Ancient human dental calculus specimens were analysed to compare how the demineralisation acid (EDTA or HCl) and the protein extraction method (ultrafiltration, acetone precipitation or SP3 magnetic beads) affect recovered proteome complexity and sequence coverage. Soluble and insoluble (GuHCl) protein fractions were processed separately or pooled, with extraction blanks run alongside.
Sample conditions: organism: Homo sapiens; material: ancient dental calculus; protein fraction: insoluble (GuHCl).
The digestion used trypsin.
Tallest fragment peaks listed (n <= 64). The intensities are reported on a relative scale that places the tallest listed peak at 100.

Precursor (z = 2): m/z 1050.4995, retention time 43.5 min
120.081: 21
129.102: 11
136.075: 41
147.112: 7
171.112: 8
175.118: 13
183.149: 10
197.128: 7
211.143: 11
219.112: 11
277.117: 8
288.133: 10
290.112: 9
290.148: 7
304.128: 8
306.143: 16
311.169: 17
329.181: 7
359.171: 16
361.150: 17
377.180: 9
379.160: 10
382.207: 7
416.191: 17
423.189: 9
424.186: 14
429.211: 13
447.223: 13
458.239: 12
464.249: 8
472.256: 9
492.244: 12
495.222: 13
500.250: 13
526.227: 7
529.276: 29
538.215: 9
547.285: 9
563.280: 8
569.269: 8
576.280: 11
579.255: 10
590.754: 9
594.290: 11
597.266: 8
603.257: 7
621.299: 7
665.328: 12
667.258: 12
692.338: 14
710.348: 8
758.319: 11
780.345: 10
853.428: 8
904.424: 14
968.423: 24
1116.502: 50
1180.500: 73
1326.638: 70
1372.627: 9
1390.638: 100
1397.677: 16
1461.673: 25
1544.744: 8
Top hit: LGYSAFAPLPDSTLEDM(+15.99)EK (confidence 99%)
PTMs: oxidation on M17; Chemical formula: C93H142N20O33S; Intensity explained: 66%; Cleavages seen: 11 of 18; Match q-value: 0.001; Measured neutral mass: 2098.984 Da; Order not shown by the fragments: L1-G2, Y3-A5, P8-L9, P10-D11, S12-T13, M17-E18
Interpreted peaks: 120.08 Imm-F, 129.10 y1-H2O, 136.08 Imm-Y, 147.11 y1, 171.11 b2, 183.15 internal PL-CO, 211.14 internal PL, 219.11 internal AF, 288.13 internal SAF-H2O, 290.15 internal AFA, 306.14 internal SAF, 377.18 internal SAFA, 379.16 internal GYSA, 423.19 y3, 464.25 a5, 492.24 b5, 538.22 y4, 590.75 y10^2+, 603.26 y5-CH4SO, 621.30 b6-H2O, 667.26 y5, 692.34 b7-H2O, 710.35 b7, 780.35 y6, 904.42 y8-CH4SO, 968.42 y8, 1116.50 y10-CH4SO, 1180.50 y10, 1326.64 y12-CH4SO, 1372.63 y12-H2O, 1390.64 y12, 1397.68 y13-CH4SO, 1461.67 y13, 1544.74 y14-CH4SO